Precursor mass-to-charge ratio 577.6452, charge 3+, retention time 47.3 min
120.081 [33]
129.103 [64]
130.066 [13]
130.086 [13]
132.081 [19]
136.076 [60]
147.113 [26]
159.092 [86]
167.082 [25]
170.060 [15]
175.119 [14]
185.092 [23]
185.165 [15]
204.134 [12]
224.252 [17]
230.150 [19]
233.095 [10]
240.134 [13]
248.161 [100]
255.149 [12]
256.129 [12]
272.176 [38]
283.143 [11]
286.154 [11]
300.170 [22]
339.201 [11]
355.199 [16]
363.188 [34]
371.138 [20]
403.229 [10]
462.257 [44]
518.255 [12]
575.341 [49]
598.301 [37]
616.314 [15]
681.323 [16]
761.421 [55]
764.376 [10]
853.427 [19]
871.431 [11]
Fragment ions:
m/z 129.103: y1-H2O
m/z 130.086: y1-NH3
m/z 147.113: y1
m/z 159.092: immonium W
m/z 167.082: int. PS-H2O
m/z 185.092: int. PS
m/z 230.150: y2-H2O
m/z 233.095: a2
m/z 248.161: y2
m/z 256.129: int. PSA
m/z 272.176: int. WI-CO
m/z 286.154: int. VW
m/z 300.170: int. WI
m/z 355.199: int. VPSA
m/z 363.188: y3
m/z 371.138: b3-H2O
m/z 462.257: y4
m/z 575.341: y5
m/z 598.301: b5-H2O
m/z 616.314: b5
m/z 761.421: y6
m/z 853.427: b8-H2O
m/z 871.431: b8
Possible identities:
- EMQKVPSAVWIVDTK [99%]
Modifications: none
Chemical formula: C78H127N19O23S
Theoretical neutral mass: 1729.9073 Da
Error: +3.7 ppm
Bonds covered: 8 of 14
Protein: Small ribosomal subunit protein uS2 (rpsB, A0ABY6ICF2)
Taxon: Streptomyces peucetius
Precursor neutral mass: 1729.914 Da

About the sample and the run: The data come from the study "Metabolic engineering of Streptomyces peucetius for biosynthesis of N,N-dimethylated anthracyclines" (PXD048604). The sample is from Streptomyces peucetius subsp. caesius. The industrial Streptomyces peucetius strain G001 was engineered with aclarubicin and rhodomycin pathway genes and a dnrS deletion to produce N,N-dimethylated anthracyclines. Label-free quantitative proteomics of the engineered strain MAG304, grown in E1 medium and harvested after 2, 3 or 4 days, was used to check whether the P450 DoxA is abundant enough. Protease used: trypsin. The fragmentation method was HCD, and the measurements were made on Q Exactive HF.